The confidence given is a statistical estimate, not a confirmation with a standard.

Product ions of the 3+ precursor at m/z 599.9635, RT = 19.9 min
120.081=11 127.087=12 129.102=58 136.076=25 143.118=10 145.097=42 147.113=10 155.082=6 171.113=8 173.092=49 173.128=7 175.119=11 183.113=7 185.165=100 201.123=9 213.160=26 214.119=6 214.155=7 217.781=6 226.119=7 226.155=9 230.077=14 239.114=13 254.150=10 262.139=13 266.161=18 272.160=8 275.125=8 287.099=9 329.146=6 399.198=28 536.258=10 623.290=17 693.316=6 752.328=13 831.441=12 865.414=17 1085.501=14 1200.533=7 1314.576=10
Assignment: LVTAVNDGYLESHHKD (prob. 99%)
PTMs: none; Chemical formula: C78H120N22O27; Monoisotopic mass: 1796.8693 Da; Explained intensity: 75%; Backbone bonds with an ion: 10 of 15; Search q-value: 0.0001; Neutral mass: 1796.869 Da; Residues whose order the peaks leave open: L1-V2, T3-V5, G8-Y9, K15-D16
Assigned peaks: a2 185.165, int. TA 173.092, int. TA-CO 145.097, y3 399.198, b2 213.160, imm. Y 136.076, int. HK 266.161, y5 623.290, y7 865.414, int. ND 230.077, y9 1085.501, y2 262.139, y6 752.328, int. VTA-H2O 254.150, int. AV-CO 143.118, y11 1314.576, y4 536.258, int. NDG 287.099, int. VT 201.123, int. AV 171.113, int. VTA 272.160, int. HH 275.125, int. VT-CO 173.128, int. VT-H2O 183.113, y10 1200.533, int. VN 214.119, int. TA-H2O 155.082, int. VND 329.146

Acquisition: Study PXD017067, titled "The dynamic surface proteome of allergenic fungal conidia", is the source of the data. The proteins had been digested by trypsin. Measured on Q Exactive.